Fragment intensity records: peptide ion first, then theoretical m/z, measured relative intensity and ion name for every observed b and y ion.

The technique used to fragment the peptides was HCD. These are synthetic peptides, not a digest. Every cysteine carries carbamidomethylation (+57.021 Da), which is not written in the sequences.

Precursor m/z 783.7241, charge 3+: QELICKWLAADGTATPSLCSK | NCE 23
258.108 30 b2
371.193 20 b3
664.837 20 b11 2+
691.344 100 y6
693.348 20 b12 2+
792.392 60 y7
863.429 40 y8
933.448 10 y17 2+
964.477 20 y9
978.498 10 b18 2+
989.990 20 y18 2+
1021.498 30 y10
1046.532 20 y19 2+
1111.053 30 y20 2+
1136.525 20 y11
1207.562 10 y12
1278.599 10 y13

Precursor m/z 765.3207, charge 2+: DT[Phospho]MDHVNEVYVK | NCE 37
147.113 100 y1
246.181 64 y2
409.245 37 y3
494.267 13 y8 2+
508.313 9 y4
751.398 32 y6
850.467 23 y7
987.526 15 y8
1022.328 10 b8
1102.553 13 y9

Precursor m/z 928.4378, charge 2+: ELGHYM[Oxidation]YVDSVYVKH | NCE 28
156.077 100 y1
284.172 29 y2
383.240 9 y3
437.214 16 b4
546.303 11 y4
600.278 14 b5
606.255 5 b10 2+
655.790 4 b11 2+
710.334 3 y11 2+
732.404 13 y6
737.321 3 b12 2+
747.313 6 b6
778.864 10 y12 2+
807.375 13 y13 2+
847.431 11 y7
863.917 6 y14 2+
946.499 5 y8
1009.445 8 b8
1109.563 7 y9
1124.472 9 b9
1211.504 5 b10
1256.598 8 y10
1310.572 10 b11
1419.661 8 y11
1473.635 12 b12
1572.704 8 b13

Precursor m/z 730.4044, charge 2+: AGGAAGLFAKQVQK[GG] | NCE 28
129.066 3 b2
186.087 20 b3
257.124 42 b4
261.156 100 y1
328.162 24 b5
385.183 26 b6
389.214 44 y2
481.775 1 y7 2+
486.767 3 b11 2+
488.283 18 y3
498.267 27 b7
538.317 2 y8 2+
566.827 6 y9 2+
600.330 5 b13 2+
602.346 11 y10 2+
616.341 8 y4
637.864 7 y11 2+
645.336 18 b8
666.375 9 y12 2+
694.886 5 y13 2+
716.373 14 b9
744.436 42 y5
815.473 59 y6
844.468 8 b10
962.542 92 y7
972.526 29 b11
1071.595 53 b12
1075.626 26 y8
1132.647 62 y9
1199.653 48 b13
1203.684 26 y10

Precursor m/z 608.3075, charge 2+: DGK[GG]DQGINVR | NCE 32
173.056 1 b2
175.119 12 y1
274.187 7 y2
388.230 31 y3
415.194 35 b3
501.314 9 y4
522.283 14 y8 2+
530.221 7 b4
550.794 8 y9 2+
558.336 57 y5
658.279 3 b5
686.394 49 y6
801.421 100 y7
828.385 2 b7
1041.496 1 b9

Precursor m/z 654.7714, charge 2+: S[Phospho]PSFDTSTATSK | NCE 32
147.113 18 y1
234.145 37 y2
265.058 29 b2
335.193 29 y3
352.090 8 b3
406.230 17 y4
507.277 15 y5
571.272 18 y11 2+
594.309 27 y6
695.357 59 y7
810.384 97 y8
957.452 100 y9
1044.484 26 y10
1141.537 3 y11

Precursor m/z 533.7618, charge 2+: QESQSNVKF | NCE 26
166.086 90 y1
258.108 36 b2
294.181 100 y2
345.140 14 b3
361.695 11 y6 2+
393.250 17 y3
405.211 24 y7 2+
451.222 18 b8 2+
473.199 6 b4
594.325 86 y5
722.383 21 y6
773.342 16 b7
809.415 96 y7
938.458 15 y8

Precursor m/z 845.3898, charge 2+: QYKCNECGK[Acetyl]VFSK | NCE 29
147.113 24 y1
234.145 64 y2
292.129 19 b2
381.213 100 y3
480.282 42 y4
605.753 10 b9 2+
655.287 7 b10 2+
699.829 90 y11 2+
707.409 29 y6
781.361 21 y12 2+
867.439 43 y7
996.482 29 y8
1040.392 19 b8
1110.525 48 y9
1270.555 73 y10
1398.650 35 y11

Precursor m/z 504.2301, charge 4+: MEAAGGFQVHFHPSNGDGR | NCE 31
175.119 11 y1
232.140 62 y2
261.090 61 b2
332.127 27 b3
351.662 62 y7 2+
404.189 17 y4
420.191 6 y8 2+
493.726 9 y9 2+
499.904 8 y13 3+
518.232 21 y5
518.911 13 y14 3+
537.919 42 y15 3+
561.598 27 y16 3+
562.255 60 y10 2+
605.264 32 y6
611.789 36 y11 2+
675.819 24 y12 2+
702.317 100 y7
749.353 22 y13 2+
777.863 19 y14 2+
806.374 87 y15 2+
839.375 31 y8
841.893 31 y16 2+
986.444 18 y9
1123.503 18 y10

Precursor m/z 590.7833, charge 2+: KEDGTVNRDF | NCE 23
373.172 80 b3
508.244 40 b9 2+
808.395 100 y7
923.422 80 y8
1052.464 60 y9

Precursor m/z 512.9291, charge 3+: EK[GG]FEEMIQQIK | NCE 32
147.113 34 y1
260.197 21 y2
315.203 10 y5 2+
372.188 13 b2
388.255 14 y3
516.314 84 y4
519.256 9 b3
629.398 100 y5
648.299 14 b4
760.439 34 y6
777.341 27 b5
889.481 9 y7
908.382 29 b6